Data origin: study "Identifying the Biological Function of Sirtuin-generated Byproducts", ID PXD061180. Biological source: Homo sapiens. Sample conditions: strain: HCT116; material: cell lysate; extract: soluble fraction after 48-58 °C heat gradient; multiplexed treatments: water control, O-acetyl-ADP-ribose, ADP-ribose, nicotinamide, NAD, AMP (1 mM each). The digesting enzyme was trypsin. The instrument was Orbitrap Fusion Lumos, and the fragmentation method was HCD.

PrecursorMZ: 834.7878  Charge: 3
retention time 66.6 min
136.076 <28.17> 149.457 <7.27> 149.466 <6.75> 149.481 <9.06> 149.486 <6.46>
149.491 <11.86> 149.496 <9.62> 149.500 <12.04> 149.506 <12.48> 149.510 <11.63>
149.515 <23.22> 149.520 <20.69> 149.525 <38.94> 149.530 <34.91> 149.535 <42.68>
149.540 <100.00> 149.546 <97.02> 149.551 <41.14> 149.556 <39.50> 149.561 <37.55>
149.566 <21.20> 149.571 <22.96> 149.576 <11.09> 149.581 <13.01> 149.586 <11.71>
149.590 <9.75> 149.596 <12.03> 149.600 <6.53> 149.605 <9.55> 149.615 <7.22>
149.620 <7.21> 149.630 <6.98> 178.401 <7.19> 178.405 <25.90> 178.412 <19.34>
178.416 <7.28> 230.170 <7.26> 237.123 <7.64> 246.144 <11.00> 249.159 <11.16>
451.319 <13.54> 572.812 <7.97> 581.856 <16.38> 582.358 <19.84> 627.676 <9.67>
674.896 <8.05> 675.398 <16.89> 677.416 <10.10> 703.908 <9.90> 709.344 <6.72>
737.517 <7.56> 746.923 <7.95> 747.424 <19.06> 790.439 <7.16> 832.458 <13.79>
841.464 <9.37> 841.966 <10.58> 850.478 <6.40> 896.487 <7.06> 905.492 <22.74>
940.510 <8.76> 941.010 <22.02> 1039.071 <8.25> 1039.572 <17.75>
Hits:
- [+304.2071]-K[+304.2071]PDVNWGSSTQALTYLN | medium, 80%
Observed mass: 2501.342 Da
Ions assigned:
- y2, 246.144
- b1, 737.517
- b5^2, 581.856
- b6^2, 674.896
- b8^2, 746.923
- b9^2, 790.439
- b12^2, 940.510
- b14-NH3^2, 1039.071
- Imm-Y, 136.076
- b5^2+i, 582.358
- b14-NH3^2+i, 1039.572